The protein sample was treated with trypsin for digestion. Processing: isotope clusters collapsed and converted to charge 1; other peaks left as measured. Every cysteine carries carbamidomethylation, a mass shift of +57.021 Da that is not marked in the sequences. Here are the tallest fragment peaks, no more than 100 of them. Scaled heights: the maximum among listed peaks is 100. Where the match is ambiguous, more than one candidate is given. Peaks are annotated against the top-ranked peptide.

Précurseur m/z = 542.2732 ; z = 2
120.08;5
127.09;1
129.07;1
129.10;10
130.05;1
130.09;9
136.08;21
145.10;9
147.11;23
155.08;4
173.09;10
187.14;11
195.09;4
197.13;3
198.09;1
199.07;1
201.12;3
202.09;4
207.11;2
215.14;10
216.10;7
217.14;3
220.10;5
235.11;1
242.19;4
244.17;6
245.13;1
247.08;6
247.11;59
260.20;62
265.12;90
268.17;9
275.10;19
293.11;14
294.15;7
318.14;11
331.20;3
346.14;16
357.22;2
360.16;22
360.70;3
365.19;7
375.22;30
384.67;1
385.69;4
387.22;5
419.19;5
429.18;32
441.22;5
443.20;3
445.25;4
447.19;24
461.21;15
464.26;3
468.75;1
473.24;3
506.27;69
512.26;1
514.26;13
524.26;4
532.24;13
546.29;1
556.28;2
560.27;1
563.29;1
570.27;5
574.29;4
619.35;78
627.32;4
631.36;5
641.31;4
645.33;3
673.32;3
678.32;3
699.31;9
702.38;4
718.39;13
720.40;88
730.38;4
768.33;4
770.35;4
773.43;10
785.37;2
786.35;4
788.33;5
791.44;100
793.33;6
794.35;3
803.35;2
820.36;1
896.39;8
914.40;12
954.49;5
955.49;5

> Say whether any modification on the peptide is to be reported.
Nope.

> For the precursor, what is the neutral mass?
Taking the proton mass 1.00728 off the m/z and then multiplying by 2 gives 1082.532 Da.

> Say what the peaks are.
* 147.11 = y1
* 260.20 = y2
* 375.22 = y3
* 506.27 = y4
* 619.35 = y5
* 720.40 = y6
* 360.70 = y6²⁺
* 791.44 = y7
* 293.11 = b2
* 129.10 = y1-H2O
* 130.09 = y1-NH3
* 242.19 = y2-H2O
* 357.22 = y3-H2O
* 702.38 = y6-H2O
* 773.43 = y7-H2O
* 387.22 = y7-H2O²⁺
* 468.75 = y8-H2O²⁺
* 275.10 = b2-H2O
* 346.14 = b3-H2O
* 447.19 = b4-H2O
* 560.27 = b5-H2O
* 265.12 = a2
* 145.10 = internal-AT-CO
* 155.08 = internal-AT-H2O
* 173.09 = internal-AT
* 187.14 = internal-TL-CO
* 197.13 = internal-TL-H2O
* 207.11 = internal-YA-CO
* 215.14 = internal-TL
* 217.14 = internal-LM-CO
* 235.11 = internal-YA
* 245.13 = internal-LM
* 247.08 = internal-MD
* 360.16 = internal-LMD
* 461.21 = internal-TLMD
* 473.24 = internal-LMDI
* 136.08 = Imm-Y

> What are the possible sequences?
1. EYATLMDIK 99%

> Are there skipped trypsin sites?
No site was missed.

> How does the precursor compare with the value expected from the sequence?
The calculated m/z is 542.2732, so the error is 0.0 ppm.